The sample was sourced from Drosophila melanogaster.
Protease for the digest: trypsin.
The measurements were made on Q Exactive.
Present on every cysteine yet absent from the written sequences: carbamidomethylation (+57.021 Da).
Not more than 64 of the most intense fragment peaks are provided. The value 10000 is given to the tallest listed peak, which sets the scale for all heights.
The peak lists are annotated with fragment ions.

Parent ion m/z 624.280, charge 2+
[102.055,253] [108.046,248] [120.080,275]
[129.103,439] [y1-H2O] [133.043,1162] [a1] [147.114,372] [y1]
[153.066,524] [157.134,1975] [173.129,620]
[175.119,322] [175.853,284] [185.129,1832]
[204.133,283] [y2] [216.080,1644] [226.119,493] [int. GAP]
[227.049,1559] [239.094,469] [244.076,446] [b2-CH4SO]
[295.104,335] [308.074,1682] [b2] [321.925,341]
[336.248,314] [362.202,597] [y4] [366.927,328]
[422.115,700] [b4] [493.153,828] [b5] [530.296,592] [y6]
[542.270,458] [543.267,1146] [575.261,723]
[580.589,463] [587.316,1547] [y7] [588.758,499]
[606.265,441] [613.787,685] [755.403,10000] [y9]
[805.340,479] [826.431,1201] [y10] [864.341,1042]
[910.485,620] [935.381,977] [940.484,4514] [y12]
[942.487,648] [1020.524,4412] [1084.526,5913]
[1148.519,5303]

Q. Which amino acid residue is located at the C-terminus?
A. The residue is lysine (K).

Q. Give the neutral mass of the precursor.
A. 1246.545 Da, obtained as 2 × (m/z − 1.00728).

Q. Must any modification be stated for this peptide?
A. The answer is yes: oxidation on M2.

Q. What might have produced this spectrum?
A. CM(ox)GGAPAGPAGTGK 0.99

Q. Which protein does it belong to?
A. Male fertility factor kl3 (kl-3, A8Y5B7), residues 1945 to 1958.

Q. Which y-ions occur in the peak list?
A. y1, y2, y4, y6, y7, y9, y10 and y12.